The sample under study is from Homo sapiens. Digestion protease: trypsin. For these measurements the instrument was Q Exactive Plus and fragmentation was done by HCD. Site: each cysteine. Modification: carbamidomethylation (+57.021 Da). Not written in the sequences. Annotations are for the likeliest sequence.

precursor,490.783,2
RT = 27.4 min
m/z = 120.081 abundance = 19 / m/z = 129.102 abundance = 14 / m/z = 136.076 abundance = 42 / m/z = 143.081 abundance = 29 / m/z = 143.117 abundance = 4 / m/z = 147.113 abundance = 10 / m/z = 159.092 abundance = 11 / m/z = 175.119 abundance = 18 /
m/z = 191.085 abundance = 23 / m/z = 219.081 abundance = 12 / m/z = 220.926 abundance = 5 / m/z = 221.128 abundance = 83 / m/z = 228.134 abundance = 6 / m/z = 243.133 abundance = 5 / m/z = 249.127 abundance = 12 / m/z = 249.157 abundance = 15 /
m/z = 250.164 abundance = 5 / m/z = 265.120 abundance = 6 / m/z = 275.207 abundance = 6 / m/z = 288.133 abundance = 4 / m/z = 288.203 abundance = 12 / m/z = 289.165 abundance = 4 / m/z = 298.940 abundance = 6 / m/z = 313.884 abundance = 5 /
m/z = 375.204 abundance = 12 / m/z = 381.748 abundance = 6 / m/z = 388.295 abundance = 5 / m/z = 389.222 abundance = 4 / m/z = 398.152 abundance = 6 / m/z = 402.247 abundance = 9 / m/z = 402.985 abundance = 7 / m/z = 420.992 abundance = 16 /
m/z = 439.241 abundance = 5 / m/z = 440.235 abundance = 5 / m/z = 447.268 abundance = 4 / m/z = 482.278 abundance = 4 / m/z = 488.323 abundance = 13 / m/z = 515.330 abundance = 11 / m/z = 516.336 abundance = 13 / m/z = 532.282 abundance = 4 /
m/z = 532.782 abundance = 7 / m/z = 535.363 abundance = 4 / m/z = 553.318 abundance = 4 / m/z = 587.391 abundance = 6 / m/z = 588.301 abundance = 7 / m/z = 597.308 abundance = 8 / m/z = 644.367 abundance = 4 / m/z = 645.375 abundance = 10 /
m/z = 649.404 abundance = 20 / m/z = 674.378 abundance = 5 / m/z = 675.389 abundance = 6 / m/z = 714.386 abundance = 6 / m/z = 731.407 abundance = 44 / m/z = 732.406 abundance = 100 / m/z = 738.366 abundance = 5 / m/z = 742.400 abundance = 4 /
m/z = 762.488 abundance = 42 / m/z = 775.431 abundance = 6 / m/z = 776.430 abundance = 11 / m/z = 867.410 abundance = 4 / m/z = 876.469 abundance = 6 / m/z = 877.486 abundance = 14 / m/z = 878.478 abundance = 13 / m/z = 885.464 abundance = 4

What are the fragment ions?
120.081: imm F; 129.102: y1-H2O; 147.113: y1; 191.085: a2; 219.081: b2; 275.207: y2; 381.748: y6²⁺; 388.295: y3; 447.268: y7²⁺; 482.278: precursor-NH3²⁺; 535.363: y4; 649.404: y5; 762.488: y6

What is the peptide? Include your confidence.
SMLNFLKK - high, 99%

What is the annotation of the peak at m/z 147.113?
m/z 147.113 corresponds to y1, i.e. the last residue (K), charge 1+.

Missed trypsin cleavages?
The chain stayed uncut after K7, which makes 1.